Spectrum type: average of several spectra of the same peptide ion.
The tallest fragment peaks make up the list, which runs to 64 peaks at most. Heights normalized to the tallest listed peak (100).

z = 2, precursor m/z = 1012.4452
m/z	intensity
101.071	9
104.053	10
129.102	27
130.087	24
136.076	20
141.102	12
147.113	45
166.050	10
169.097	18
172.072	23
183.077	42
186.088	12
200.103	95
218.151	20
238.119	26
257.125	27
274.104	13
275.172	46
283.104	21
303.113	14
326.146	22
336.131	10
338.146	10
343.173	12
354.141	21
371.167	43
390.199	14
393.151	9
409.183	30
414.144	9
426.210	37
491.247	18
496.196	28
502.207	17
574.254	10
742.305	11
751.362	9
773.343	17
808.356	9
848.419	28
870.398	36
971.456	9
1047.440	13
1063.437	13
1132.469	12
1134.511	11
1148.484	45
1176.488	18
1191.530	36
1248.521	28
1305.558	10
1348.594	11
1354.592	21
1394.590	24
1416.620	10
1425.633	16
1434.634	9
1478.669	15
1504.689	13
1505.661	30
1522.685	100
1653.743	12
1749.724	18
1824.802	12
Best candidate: AQGNMPAYGYTPPYTDGAK plus a sodium ion in place of a proton (+21.982 Da), site not determined
Conf.: 99%
Could also be: n/a
Protein match: Periplasmic oligopeptide-binding protein OppA (oppA, P23843) | Residues: 334-352 | Taxon: Escherichia coli
Peak annotations: 101.071 imm. Q, 104.053 imm. M, 129.102 y1-H2O, 130.087 y1-NH3, 136.076 imm. Y, 141.102 PA-CO internal, 147.113 y1, 169.097 PA internal, 172.072 GN internal, 183.077 b2-NH3, 186.088 QG internal, 200.103 b2, 218.151 y2, 257.125 b3, 275.172 y3, 303.113 GNM internal, 343.173 a4, 354.141 b4-NH3, 371.167 b4, 502.207 b5, 773.343 y7, 870.398 y8, 971.456 y9, 1134.511 y10, 1191.530 y11, 1348.594 b13, 1354.592 y12, 1425.633 y13, 1504.689 y14-H2O, 1505.661 y14-NH3, 1522.685 y14, 1749.724 b16, 1824.802 y17

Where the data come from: Organism of origin: Escherichia coli. Spectra were acquired by HCD fragmentation.